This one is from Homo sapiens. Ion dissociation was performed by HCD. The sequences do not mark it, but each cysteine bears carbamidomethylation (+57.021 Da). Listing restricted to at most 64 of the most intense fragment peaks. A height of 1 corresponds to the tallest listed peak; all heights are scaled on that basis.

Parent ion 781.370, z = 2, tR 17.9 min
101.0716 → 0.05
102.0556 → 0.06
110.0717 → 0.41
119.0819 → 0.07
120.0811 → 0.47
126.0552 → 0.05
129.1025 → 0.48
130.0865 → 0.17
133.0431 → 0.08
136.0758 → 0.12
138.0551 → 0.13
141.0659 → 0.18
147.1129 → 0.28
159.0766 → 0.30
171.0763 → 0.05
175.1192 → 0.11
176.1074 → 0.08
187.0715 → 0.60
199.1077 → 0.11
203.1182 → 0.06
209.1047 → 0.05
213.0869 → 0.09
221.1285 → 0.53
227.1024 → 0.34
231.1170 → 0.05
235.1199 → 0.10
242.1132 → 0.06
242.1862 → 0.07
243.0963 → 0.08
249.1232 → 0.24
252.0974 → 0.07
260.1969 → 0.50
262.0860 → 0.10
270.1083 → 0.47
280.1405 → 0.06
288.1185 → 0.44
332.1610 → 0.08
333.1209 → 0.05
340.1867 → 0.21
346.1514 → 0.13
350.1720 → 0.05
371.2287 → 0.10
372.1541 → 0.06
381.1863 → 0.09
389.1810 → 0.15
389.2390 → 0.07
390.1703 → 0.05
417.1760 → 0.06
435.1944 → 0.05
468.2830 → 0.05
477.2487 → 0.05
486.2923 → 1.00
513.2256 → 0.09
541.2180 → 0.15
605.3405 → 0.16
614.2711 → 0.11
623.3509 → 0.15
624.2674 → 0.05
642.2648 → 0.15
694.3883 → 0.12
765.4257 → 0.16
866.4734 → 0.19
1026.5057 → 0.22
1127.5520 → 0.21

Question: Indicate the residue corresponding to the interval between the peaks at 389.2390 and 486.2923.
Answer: Between the peaks lies a gap of 97.0533, matching proline (P), for which the residue mass is 97.0528.

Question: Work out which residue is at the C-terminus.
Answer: Lysine (K).

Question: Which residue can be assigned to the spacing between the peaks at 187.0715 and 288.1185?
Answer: With a residue mass of 101.0477, threonine (T) matches the gap of 101.0470.

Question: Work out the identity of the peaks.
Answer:
y(1) +K	147.1129
y(2) +L	260.1969
y(3) +E	389.2390
y(4) +P	486.2923
y(5) +H	623.3509
y(6) +A	694.3883
y(7) +A	765.4257
y(8) +T	866.4734
y(9) +C	1026.5057
y(10) +T	1127.5520
b(2) +GE	187.0715
b(3) +T	288.1185
y(1)-H2O	129.1025
y(1)-NH3	130.0865
y(2)-H2O	242.1862
y(3)-H2O	371.2287
y(4)-H2O	468.2830
y(5)-H2O	605.3405
b(3)-H2O	270.1083
b(4)-H2O	417.1760
a(2)	159.0766
PE-CO internal	199.1077
AH internal	209.1047
TF-CO internal	221.1285
PE internal	227.1024
HP internal	235.1199
TF internal	249.1232
TC internal	262.0860
AAH internal	280.1405
TFT-H2O internal	332.1610
CTA internal	333.1209
PEL internal	340.1867
TFT internal	350.1720
TAAH internal	381.1863
HPEL internal	477.2487
immonium E	102.0556
immonium H	110.0717
immonium F	120.0811
immonium C(cam)	133.0431

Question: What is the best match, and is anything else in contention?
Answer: GETFTCTAAHPELK
Conf.: high

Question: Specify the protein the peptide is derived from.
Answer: Immunoglobulin alpha-2 heavy chain (P0DOX2), residues 301 to 314; the same sequence is also encoded elsewhere (other genes: 1).

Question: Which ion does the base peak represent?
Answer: m/z 486.2923: y(4), the last 4 residues (PELK), charge 1+.

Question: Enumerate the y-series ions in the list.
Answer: y1, y2, y3, y4, y5, y6, y7, y8, y9 and y10.

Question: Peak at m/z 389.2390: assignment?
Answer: m/z 389.2390, ion y(3), the last 3 residues (ELK), charge 1+.